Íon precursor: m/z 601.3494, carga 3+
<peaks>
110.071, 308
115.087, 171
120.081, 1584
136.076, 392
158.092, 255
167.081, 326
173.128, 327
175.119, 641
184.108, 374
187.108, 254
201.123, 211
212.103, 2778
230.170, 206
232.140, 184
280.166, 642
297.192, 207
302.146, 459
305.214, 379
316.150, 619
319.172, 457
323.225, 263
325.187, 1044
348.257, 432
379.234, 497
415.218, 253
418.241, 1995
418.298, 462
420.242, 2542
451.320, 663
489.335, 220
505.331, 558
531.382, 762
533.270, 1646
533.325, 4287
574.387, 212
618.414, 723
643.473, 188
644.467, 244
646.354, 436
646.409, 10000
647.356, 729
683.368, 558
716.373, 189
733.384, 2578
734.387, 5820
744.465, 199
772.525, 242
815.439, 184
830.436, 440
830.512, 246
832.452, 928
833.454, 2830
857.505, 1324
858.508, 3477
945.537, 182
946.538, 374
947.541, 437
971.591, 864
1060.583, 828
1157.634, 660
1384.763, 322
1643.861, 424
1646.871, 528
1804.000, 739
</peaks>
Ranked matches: {"[TMTpro]-DILPNLVSLDVSGR": "99%"}
PTMs: a TMTpro tag on the N-terminus; Formula: C73[13C]7H137N19[15N]2O25; Backbone bonds with an ion: 12 of 13; Stretches of unproven order: P4-N5
Annotation: 158.092 (y1-NH3+), 173.128 (int. SL-CO), 175.119 (y1+), 184.108 (int. PN-CO), 187.108 (int. VS), 201.123 (int. SL), 212.103 (int. PN), 232.140 (y2+), 302.146 (y3-NH3+), 305.214 (cleaved tag), 316.150 (int. SLD), 319.172 (y3+), 325.187 (int. LPN), 415.218 (int. VSLD), 418.241 (y4+), 420.242 (b1+), 505.331 (a2+), 533.270 (y5+), 533.325 (b2+), 618.414 (a3+), 646.354 (y6+), 646.409 (b3+), 733.384 (y7+), 832.452 (y8+), 857.505 (b5+), 945.537 (y9+)

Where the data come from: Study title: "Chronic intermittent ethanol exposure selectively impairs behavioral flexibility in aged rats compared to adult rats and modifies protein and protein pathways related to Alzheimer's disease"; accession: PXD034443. The sample analysed here came from Rattus norvegicus. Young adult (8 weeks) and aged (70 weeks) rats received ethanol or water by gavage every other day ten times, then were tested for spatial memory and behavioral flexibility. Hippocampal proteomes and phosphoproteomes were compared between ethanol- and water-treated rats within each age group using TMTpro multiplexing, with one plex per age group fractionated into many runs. Experimental condition: material: hippocampus; time: aged (70 weeks old at start); tmt mix: ethanol gavage and water gavage rats; fraction: 9. Enzymatic digestion was performed using trypsin. Which instrument? Q Exactive HF.